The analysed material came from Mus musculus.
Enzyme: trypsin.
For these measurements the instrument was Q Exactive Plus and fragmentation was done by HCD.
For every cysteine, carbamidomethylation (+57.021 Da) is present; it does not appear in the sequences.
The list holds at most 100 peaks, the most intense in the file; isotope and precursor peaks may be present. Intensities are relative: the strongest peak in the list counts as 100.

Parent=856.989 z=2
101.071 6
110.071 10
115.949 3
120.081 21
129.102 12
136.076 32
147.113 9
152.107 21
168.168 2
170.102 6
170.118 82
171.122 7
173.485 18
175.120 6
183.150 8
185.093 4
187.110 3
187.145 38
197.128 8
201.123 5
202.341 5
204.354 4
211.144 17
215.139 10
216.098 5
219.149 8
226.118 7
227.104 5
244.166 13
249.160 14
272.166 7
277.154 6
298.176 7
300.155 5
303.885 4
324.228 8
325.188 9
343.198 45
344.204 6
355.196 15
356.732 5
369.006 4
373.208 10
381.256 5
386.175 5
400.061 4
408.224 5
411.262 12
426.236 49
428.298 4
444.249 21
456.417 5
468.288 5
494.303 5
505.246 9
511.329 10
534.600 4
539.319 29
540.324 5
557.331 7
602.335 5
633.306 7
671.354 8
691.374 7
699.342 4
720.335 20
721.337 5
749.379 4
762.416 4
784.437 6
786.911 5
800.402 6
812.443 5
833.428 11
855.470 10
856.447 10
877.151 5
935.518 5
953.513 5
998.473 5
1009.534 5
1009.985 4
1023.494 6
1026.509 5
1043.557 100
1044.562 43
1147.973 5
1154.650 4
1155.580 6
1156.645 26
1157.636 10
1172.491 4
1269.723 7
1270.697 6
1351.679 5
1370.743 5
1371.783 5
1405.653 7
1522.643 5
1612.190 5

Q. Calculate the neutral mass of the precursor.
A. The neutral mass is 1711.963 Da, from (m/z − 1.00728) × 2.

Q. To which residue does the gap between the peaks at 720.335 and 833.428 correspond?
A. The match is leucine or isoleucine (L/I): gap 113.093, residue mass 113.084.

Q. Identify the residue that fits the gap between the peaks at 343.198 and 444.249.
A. The distance between the peaks is 101.051, which fits the residue mass of threonine (T), 101.048.

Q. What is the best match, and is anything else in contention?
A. AGK[hydroxyisobutyryl]TIIPLISQCTPK
Match probability: 90%

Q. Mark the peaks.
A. a2 101.071, y1-18 129.102, y1 147.113, y2 244.166, int(IIP) 324.228, b3-18 325.188, b3 343.198, b3+i 344.204, int(GK[hydroxyisobutyryl]T-18) 355.196, int(GK[hydroxyisobutyryl]T) 373.208, int(PLIS) 411.262, b4-18 426.236, b4 444.249, y4 505.246, b5-18 539.319, b5-18+i 540.324, b5 557.331, y5 633.306, y6 720.335, y6+i 721.337, y13-17(2+) 784.437, y7 833.428, y9 1043.557, y9+i 1044.562, y10 1156.645, y11 1269.723